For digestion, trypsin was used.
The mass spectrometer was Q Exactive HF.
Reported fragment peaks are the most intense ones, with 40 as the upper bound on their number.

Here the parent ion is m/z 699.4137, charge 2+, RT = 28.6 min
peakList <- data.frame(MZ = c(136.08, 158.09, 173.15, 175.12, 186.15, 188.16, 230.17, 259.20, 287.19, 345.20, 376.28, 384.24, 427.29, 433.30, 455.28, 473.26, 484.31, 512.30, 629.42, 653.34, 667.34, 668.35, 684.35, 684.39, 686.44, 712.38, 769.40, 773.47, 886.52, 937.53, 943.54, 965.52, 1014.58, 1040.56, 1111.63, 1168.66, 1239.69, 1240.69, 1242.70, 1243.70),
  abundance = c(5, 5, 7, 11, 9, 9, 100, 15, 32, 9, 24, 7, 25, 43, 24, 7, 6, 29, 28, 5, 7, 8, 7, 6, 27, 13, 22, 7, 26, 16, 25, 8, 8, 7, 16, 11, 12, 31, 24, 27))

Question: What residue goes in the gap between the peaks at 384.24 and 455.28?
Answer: Subtraction gives 71.04, which matches the residue mass of alanine (A) (71.04).

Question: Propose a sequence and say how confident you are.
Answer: (+229.16)-GPAGP(+15.99)SGPVGK(+229.16)
ID confidence: 90%

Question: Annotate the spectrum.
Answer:
230.17 → whole tag
259.20 → a1
287.19 → b1
376.28 → y1
384.24 → b2
427.29 → a3
433.30 → y2
455.28 → b3
484.31 → a4
512.30 → b4
629.42 → y4
686.44 → y5
712.38 → b6
769.40 → b7
773.47 → y6
886.52 → y7
937.53 → a9
943.54 → y8
965.52 → b9
1014.58 → y9
1111.63 → y10

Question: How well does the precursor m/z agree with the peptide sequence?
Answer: Taking 699.4113 as the calculated m/z, the error equals +3.5 ppm.

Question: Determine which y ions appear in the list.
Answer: y1, y2, y4, y5, y6, y7, y8, y9 and y10.